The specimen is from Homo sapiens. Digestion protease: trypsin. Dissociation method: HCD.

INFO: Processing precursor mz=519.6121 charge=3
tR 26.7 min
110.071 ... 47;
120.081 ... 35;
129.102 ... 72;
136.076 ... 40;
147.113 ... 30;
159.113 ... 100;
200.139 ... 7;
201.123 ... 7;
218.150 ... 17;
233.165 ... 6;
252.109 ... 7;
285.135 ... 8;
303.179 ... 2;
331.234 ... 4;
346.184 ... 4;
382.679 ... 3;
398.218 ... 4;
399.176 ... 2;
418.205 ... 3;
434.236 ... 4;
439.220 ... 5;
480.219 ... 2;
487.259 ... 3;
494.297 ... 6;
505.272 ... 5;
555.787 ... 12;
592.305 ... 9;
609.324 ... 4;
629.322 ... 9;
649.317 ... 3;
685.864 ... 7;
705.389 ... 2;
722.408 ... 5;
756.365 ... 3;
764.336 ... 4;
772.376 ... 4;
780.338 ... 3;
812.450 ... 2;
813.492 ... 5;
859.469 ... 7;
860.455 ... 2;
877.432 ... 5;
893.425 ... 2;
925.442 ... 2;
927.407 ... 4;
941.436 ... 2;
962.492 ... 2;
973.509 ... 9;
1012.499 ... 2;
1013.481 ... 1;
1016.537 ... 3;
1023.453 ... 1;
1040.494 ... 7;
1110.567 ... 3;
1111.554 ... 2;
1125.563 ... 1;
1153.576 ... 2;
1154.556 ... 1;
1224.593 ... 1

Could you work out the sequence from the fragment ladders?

Charge 3+ and m/z 519.6121 put the neutral mass of the precursor at 1555.814 Da.

y series | from C-terminus | start H2O + H+ (19.018):
y1 147.113: +128.095 = K
y2 218.150: +71.037 = A
y3 331.234: +113.084 = L/I
y4 494.297: +163.063 = Y
y5 609.324: +115.027 = D
y6 722.408: +113.084 = L/I
y7 859.469: +137.061 = H
y8 973.509: +114.040 = N
y9 1110.567: +137.058 = H
From: last y ion; to: whole peptide (MH+); difference: 446.25 = a stretch that the mass alone does not identify

Combined: <446.25>HNHLDYLAK. These steps give only the mass of each gap. Read L as L or I.

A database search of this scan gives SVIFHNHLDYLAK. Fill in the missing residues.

446.25: SVIF, 446.253 by calculation
Peptide mass: 1555.815 Da (calculated).

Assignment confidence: confident, 99%
Fragment matches:
ion	m/z
y1	147.113
y2	218.150
y3	331.234
y4	494.297
y5	609.324
y6	722.408
y7	859.469
y8	973.509
y8++	487.259
y9	1110.567
y9++	555.787
y10++	629.322
y11++	685.864
y1-H2O	129.102
y2-H2O	200.139
y2-NH3	201.123
a2	159.113
int. HN	252.109
int. FH	285.135
int. IFH	398.218
int. FHN	399.176
int. NHLD	480.219
H immonium	110.071
F immonium	120.081
Y immonium	136.076